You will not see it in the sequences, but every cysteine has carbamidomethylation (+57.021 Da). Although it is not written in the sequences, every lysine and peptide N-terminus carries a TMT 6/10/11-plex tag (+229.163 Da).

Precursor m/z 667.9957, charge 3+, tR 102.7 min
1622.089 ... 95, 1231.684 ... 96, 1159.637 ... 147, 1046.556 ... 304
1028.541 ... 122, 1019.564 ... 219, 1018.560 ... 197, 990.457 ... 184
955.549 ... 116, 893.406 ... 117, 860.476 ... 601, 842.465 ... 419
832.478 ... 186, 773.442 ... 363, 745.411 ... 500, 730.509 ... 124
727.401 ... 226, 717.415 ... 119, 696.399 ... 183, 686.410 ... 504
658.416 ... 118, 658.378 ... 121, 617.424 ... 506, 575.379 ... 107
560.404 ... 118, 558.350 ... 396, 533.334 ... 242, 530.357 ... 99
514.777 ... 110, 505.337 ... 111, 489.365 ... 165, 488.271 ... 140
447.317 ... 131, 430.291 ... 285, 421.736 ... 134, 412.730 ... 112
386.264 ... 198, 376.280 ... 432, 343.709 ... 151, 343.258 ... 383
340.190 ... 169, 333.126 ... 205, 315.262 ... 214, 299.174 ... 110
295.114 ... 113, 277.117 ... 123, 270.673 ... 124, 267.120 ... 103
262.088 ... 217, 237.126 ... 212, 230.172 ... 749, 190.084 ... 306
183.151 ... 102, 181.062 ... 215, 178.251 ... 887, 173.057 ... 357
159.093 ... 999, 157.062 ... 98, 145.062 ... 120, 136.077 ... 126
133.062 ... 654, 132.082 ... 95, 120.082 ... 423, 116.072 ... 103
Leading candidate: LSQQSSWLSNMFSSGN (strong) or LSQQSSWLANM[+15.9949]FSSGN (very weak)
More than one peptide fits the precursor and some of the fragments.
Elemental formula: C83[13C]4H133N22[15N]O29S; Monoisotopic mass: 2000.9465 Da; Precursor error: +9.4 ppm; Share of listed intensity explained: 54%; Cleavages seen: 11 of 15; Measured neutral mass: 2000.965 Da; Residues whose order the peaks leave open: S9-S13
Explained peaks, assuming the first: 159.093 = Imm-W, 230.172 = cleaved tag, 133.062 = y1, 860.476 = b6, 686.410 = b4, 120.082 = Imm-F, 842.465 = b6-H2O, 558.350 = b3, 343.258 = b1, 773.442 = b5, 173.057 = y2-NH3, 190.084 = y2, 1046.556 = b7, 430.291 = b2, 1019.564 = a7 M+1, 315.262 = a1, 333.126 = int(SNM), 1018.560 = a7, 832.478 = a6, 1159.637 = b8, 277.117 = y3, 1028.541 = b7-H2O, 145.062 = int(SG), 658.416 = a4, 530.357 = a3

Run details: The specimen is from Desulfitobacterium hafniense DCB-2. Sample details: strain: DCB-2; material: cells; extract: OFF-Gel peptide fraction; fraction: 06. Cleaved with trypsin. Fragmentation by HCD; spectra measured on Orbitrap Fusion Lumos.